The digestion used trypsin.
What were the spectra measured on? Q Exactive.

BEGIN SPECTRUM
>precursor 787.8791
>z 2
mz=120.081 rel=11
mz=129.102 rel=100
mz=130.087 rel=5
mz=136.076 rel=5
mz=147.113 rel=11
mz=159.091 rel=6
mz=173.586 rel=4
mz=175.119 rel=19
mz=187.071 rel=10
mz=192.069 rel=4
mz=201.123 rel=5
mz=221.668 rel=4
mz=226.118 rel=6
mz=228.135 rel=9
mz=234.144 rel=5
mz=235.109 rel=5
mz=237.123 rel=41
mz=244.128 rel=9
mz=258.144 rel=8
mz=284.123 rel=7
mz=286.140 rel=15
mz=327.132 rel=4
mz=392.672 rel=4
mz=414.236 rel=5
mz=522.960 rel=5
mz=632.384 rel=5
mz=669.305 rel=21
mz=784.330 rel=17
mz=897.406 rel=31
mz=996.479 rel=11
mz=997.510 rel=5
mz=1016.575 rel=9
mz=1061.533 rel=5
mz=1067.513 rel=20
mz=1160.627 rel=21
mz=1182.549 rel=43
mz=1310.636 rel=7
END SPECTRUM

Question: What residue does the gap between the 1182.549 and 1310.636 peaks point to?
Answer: The match is lysine (K): gap 128.087, residue mass 128.095.

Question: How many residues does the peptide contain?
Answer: The peptide has 13 residues.

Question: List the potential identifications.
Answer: TYKDAVIDFMSER
Conf.: 99%

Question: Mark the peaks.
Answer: {"y(1)": 175.119, "y(5)": 669.305, "y(6)": 784.330, "y(6)++": 392.672, "y(7)": 897.406, "y(8)": 996.479, "y(9)": 1067.513, "y(10)": 1182.549, "y(11)": 1310.636, "a(2)": 237.123, "DA internal": 187.071, "KD internal": 244.128, "DAV internal": 286.140, "KDAV internal": 414.236, "imm F": 120.081, "imm Y": 136.076}